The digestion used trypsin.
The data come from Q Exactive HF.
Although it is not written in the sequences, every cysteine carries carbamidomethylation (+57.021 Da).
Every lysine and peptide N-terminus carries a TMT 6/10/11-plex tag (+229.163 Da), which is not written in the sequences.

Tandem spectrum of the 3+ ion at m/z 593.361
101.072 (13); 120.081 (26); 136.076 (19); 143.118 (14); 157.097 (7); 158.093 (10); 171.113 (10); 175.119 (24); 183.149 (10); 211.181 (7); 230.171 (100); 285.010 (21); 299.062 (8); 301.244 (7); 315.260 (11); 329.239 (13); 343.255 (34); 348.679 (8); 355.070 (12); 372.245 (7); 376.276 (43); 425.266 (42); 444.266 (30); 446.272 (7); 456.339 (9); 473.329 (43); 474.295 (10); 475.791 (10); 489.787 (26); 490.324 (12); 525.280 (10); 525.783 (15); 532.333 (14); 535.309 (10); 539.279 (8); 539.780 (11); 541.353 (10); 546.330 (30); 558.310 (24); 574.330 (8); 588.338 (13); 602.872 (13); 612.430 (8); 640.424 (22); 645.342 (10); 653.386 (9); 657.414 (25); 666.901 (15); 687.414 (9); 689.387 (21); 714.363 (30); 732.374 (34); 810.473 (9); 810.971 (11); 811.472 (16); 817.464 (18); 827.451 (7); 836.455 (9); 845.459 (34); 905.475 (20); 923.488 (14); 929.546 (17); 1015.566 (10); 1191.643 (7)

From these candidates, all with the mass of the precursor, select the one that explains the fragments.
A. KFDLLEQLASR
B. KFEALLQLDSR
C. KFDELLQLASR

C
Count the b and y ions that match: 8 for A, 2 for B and 11 for C.

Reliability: very strong, 99%
What each peak is: immonium Q 101.072; immonium F 120.081; y1-NH3 158.093; y1 175.119; whole tag 230.171; b3++ 425.266; y4 446.272; b4++ 489.787; b5++ 546.330; y5 574.330; b6++ 602.872; b7++ 666.901; y6 687.414; y8 929.546; y10 1191.643
Probably co-isolated: IMNTFSVVPSPK (3+), giving y1 376.276; y2 473.329; b2 474.295; b3 588.338; y4 657.414; b4 689.387; b5 836.455; b6 923.488